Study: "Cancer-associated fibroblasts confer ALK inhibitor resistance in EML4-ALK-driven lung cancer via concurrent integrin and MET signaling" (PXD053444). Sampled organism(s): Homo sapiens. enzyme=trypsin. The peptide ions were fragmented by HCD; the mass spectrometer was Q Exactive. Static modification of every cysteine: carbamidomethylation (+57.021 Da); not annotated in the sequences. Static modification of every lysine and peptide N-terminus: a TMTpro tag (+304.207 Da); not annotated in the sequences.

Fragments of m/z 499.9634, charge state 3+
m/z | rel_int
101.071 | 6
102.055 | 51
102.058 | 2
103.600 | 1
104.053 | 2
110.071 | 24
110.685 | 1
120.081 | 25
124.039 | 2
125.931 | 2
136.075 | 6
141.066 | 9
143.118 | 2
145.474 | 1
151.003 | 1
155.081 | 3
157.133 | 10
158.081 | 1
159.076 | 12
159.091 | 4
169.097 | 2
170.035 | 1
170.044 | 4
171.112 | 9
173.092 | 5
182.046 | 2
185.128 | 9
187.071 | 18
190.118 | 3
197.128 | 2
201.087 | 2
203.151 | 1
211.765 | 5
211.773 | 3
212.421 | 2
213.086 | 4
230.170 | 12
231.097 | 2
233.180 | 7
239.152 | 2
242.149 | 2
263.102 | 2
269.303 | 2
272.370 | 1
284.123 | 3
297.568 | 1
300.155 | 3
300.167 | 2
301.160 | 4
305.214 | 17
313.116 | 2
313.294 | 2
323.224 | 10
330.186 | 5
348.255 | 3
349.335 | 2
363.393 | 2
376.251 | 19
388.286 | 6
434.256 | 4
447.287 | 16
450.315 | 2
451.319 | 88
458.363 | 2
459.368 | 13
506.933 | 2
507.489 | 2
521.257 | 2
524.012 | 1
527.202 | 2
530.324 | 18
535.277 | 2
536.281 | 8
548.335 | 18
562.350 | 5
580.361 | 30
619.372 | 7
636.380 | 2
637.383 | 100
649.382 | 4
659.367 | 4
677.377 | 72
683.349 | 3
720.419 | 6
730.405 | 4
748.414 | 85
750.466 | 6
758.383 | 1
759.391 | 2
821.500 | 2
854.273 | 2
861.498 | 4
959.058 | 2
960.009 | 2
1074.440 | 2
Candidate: AATEALGEK (prob. 99%)
Monoisotopic mass: 1496.8696 Da
Precursor error: -0.8 ppm
Share of listed intensity explained: 74%
Bonds covered: 8 of 8
From protein: Myosin phosphatase Rho-interacting protein (MPRIP, Q6WCQ1)
Protein positions: 968-976
Organism: Homo sapiens
Neutral mass: 1496.868 Da
Peak labels: 102.055 Imm-E, 143.118 LG-CO internal, 155.081 AT-H2O internal, 157.133 AL-CO internal, 159.076 GE-CO internal, 171.112 LG internal, 173.092 AT internal, 185.128 AL internal, 187.071 GE internal, 201.087 EA internal, 213.086 TE-H2O internal, 231.097 TE internal, 242.149 ALG internal, 300.155 LGE internal, 305.214 tag ion, 348.255 a(1), 376.251 b(1), 447.287 b(2), 451.319 y(1), 530.324 b(3)-H2O, 548.335 b(3), 562.350 y(2)-H2O, 580.361 y(2), 619.372 y(3)-H2O, 637.383 y(3), 649.382 a(4), 659.367 b(4)-H2O, 677.377 b(4), 720.419 a(5), 730.405 b(5)-H2O, 748.414 b(5), 750.466 y(4), 821.500 y(5), 861.498 b(6)